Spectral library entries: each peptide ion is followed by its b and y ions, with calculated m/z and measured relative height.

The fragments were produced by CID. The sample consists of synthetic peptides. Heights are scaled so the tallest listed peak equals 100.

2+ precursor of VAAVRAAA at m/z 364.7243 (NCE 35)
161.0921 | 1 y2
171.1128 | 42 b2
232.1292 | 1 y3
242.1499 | 8 b3
279.6715 | 4 y6^2
315.1901 | 2 y7^2
320.2005 | 25 b7^2
341.2183 | 7 b4
388.2303 | 7 y4
487.2987 | 13 y5
497.3195 | 2 b5
558.3358 | 100 y6
568.3566 | 2 b6
629.3729 | 11 y7
639.3937 | 6 b7

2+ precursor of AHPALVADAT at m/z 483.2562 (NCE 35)
191.1026 | 4 y2
209.1033 | 10 b2
295.1765 | 2 b6^2
306.1296 | 3 y3
377.1667 | 13 y4
388.2085 | 22 b8^2
423.7271 | 100 b9^2
447.7376 | 14 y9^2
490.2773 | 4 b5
589.3192 | 25 y6
660.3563 | 14 y7
757.4091 | 3 y8
775.4097 | 21 b8
846.4468 | 32 b9

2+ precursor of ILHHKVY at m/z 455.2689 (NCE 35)
182.0812 | 16 y1
227.1754 | 10 b2
251.1503 | 8 b4^2
281.1496 | 11 y2
315.1977 | 12 b5^2
342.1848 | 100 y5^2
364.2343 | 85 b3
398.7269 | 17 y6^2
409.2445 | 8 y3
501.2932 | 6 b4
546.3035 | 26 y4
629.3882 | 13 b5
683.3624 | 31 y5
728.4566 | 9 b6
796.4464 | 2 y6

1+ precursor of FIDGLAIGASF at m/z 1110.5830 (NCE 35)
376.1867 | 1 b3
494.2609 | 5 y5
546.2922 | 3 b5
565.2980 | 12 y6
617.3293 | 42 b6
678.3821 | 3 y7
730.4134 | 57 b7
735.4036 | 3 y8
787.4349 | 15 b8
850.4305 | 9 y9
858.4720 | 76 b9
945.5040 | 100 b10
963.5146 | 12 y10